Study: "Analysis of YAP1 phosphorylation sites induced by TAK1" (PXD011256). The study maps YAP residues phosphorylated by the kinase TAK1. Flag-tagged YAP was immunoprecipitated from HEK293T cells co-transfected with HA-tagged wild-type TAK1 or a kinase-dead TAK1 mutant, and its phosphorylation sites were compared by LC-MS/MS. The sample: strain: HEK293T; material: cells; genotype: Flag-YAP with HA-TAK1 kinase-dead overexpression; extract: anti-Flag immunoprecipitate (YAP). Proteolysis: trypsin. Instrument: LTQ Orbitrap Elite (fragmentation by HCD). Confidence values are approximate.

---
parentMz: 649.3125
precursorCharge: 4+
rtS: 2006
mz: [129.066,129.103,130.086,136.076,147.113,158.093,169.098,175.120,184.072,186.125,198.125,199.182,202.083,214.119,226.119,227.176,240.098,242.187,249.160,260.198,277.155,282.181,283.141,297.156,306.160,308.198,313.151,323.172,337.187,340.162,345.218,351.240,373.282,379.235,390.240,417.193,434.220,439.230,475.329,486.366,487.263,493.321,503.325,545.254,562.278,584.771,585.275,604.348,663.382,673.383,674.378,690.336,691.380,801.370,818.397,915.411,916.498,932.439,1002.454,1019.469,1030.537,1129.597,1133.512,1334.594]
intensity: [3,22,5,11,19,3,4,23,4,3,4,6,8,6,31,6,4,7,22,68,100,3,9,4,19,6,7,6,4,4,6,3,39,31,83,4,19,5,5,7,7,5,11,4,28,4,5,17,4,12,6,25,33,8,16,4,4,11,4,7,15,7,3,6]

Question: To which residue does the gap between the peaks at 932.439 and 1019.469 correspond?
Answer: The gap is 87.030, which matches serine (S), residue mass 87.032.

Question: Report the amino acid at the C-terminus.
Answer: It is arginine (R).

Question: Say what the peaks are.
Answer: 175.120 [y1]; 306.160 [y2]; 434.220 [y3]; 562.278 [y4]; 690.336 [y5]; 818.397 [y6]; 932.439 [y7]; 1019.469 [y8]; 1133.512 [y9]; 1334.594 [y12]; 308.198 [b3]; 379.235 [b4]; 604.348 [b6]; 691.380 [b7]; 916.498 [b9]; 1030.537 [b11]; 1129.597 [b12]; 158.093 [y1-NH3]; 417.193 [y3-NH3]; 545.254 [y4-NH3]; 801.370 [y6-NH3]; 915.411 [y7-NH3]; 1002.454 [y8-NH3]; 351.240 [a4]; 663.382 [a7]; 184.072 [int(GGS-H2O)]; 202.083 [int(GGS)]; 214.119 [int(GGV)]; 282.181 [int(PLA)]; 283.141 [int(PQG)]; 297.156 [int(APQ)]; 313.151 [int(PQS)]; 340.162 [int(PQGG)]; 439.230 [int(PQGGV)]

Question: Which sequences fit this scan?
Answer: PPLAPQSPQGGVMGGSNSNQQQQMR
Certainty: near certain, 99%
Other contenders: none close

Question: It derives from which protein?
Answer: Transcriptional coactivator YAP1 (YAP1, P46937), residues 283 to 307.

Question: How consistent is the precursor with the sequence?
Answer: Compared with the calculated m/z (649.3104), the error amounts to +3.2 ppm.

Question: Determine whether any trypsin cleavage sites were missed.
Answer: It has none.